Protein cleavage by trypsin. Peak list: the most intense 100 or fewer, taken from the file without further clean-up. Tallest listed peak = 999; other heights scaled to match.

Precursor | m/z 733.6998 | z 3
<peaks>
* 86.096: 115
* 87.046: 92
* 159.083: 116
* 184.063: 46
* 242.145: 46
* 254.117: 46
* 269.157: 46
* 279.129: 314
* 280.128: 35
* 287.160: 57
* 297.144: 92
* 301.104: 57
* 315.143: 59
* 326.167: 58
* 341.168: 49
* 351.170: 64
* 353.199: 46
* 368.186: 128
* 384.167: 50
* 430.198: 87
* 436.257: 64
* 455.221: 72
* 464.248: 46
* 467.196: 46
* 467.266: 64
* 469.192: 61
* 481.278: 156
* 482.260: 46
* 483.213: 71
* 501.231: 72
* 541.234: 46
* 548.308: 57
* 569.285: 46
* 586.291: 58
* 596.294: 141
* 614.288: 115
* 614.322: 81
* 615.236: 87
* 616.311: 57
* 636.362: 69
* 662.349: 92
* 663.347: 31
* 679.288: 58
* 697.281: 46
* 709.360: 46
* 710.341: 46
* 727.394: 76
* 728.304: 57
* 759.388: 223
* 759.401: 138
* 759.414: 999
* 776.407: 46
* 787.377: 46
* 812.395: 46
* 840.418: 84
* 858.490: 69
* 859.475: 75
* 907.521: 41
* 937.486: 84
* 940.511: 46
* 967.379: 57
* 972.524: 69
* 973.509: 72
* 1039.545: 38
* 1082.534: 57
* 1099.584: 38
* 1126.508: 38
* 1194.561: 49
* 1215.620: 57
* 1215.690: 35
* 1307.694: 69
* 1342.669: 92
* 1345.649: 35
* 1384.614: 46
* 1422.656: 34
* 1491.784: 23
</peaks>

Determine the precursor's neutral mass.
The expression (m/z − 1.00728) × 3 evaluates to 2198.078 Da.

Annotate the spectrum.
759.414  y6
279.129  y2
596.294  b7-H2O
368.186  b5-H2O
86.096  imm(L/I)
662.349  y5
614.322  b7
727.394  b8
501.231  b6
483.213  b6-H2O
858.490  y7
972.524  y8
548.308  y4
1215.620  y10
663.347  y5 13C

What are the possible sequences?
GGSIADIIQEGWNVPNRIPY
Confidence: very strong, 99%

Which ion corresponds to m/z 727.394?
What appears at m/z 727.394 is b8, namely the first 8 residues (GGSIADII), charge 1+.

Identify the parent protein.
Bifunctional DNA-directed RNA polymerase subunit beta-beta' (rpoBC, O25806, Helicobacter pylori), residues 2422 to 2441.

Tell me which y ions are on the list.
y2, y4, y5, y6, y7, y8 and y10.

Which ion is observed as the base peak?
The peak at m/z 759.414 is y6: the last 6 residues (PNRIPY), charge 1+.